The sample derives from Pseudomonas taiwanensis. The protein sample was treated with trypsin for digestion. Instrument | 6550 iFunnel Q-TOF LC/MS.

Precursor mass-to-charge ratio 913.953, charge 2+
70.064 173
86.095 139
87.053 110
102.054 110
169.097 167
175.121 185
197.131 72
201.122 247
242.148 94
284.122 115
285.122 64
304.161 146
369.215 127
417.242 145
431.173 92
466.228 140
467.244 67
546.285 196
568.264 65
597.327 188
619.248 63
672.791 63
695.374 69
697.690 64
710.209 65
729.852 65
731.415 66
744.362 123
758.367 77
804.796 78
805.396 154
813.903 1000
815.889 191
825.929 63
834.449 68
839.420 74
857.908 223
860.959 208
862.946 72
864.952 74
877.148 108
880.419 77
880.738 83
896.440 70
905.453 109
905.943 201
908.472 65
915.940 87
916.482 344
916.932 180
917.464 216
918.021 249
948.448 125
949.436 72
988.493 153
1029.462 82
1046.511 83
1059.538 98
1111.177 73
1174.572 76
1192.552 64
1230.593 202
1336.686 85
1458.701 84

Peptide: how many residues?
A total of 17 residues.

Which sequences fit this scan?
ISPADLGNAEEAIELER [confident]

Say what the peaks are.
y1	175.121
y2	304.161
y3	417.242
y4	546.285
y8	988.493
y9	1059.538
y11	1230.593
y13	1458.701
y13^2+	729.852
y15^2+	813.903
b2	201.122
b4	369.215
b6	597.327
b9	839.420
y15-NH3^2+	805.396
b5-H2O	466.228
prec-NH3^2+	905.453
int PA	169.097
int PAD	284.122
imm P	70.064
imm L/I	86.095
imm E	102.054